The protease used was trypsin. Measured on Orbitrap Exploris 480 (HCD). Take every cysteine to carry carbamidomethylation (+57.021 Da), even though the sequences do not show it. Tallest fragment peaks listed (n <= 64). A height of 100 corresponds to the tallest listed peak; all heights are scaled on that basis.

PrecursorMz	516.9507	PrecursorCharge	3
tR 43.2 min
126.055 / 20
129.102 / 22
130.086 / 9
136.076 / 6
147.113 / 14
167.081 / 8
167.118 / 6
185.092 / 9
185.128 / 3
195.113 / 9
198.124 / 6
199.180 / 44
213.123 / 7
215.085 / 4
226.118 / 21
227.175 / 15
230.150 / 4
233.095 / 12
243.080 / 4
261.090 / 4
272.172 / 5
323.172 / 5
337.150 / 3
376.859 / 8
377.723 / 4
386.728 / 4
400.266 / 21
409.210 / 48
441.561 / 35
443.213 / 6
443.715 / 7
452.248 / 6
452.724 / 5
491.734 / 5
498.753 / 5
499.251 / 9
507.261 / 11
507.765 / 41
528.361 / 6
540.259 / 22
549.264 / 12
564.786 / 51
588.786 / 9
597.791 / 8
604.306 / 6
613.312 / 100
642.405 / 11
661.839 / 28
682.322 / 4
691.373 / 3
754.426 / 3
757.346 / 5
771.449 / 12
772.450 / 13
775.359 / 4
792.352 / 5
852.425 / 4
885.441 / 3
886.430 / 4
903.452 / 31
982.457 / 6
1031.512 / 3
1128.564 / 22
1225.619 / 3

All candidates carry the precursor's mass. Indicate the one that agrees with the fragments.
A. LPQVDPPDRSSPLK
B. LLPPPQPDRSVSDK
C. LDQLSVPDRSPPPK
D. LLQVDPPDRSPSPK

Choose B, LLPPPQPDRSVSDK.

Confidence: firm, 99%
Peaks accounted for:
613.312: y11²⁺
564.786: y10²⁺
409.210: y11³⁺
199.180: a2
441.561: y12³⁺
903.452: y8
661.839: y12²⁺
1128.564: y10
129.102: y1-H2O
226.118: int. PQ
227.175: b2
147.113: y1
130.086: y1-NH3
195.113: int. PP
443.715: y8-NH3²⁺
604.306: y11-H2O²⁺
167.118: int. PP-CO
198.124: int. PQ-CO
323.172: int. PPQ
886.430: y8-NH3
885.441: y8-H2O
1225.619: y11
691.373: y6
1031.512: y9